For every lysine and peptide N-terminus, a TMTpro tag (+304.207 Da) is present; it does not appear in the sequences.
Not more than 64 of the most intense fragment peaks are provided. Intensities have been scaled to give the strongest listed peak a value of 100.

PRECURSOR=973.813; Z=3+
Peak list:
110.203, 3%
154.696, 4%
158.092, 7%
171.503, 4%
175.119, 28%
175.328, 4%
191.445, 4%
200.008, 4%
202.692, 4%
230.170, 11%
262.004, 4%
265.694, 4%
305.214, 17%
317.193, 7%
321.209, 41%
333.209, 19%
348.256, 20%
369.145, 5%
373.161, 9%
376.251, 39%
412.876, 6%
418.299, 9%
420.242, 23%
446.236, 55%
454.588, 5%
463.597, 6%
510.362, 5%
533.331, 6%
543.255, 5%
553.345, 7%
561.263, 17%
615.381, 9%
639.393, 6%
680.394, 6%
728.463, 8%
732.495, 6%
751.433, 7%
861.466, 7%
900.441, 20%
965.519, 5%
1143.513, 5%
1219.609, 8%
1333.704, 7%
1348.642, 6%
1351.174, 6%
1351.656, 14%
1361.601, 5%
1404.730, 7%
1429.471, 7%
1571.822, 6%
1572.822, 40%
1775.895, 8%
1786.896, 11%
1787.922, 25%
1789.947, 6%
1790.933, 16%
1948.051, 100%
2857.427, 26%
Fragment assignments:
- y1, 175.119
- y3, 317.193
- y4, 446.236
- y5, 561.263
- y8, 900.441
- b1, 420.242
- b2, 533.331
- b3, 680.394
- b4, 751.433
- y1-NH3, 158.092
- y5-H2O, 543.255
- cleaved tag, 305.214
Candidate: DIFAM(ox)DDKSENEPIEN(deam)EAAR
Match confidence: 99%
PTMs: oxidation on M5 and deamidation on N16
Calculated monoisotopic mass: 2918.4101 Da
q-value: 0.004
Taxon: Mus musculus
Residues whose order the peaks leave open: M5-E12, P13-E15

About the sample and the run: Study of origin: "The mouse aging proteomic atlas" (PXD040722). The sample was taken from Mus musculus. The peptides come from proteins digested with trypsin. The instrument used was Orbitrap Fusion Lumos.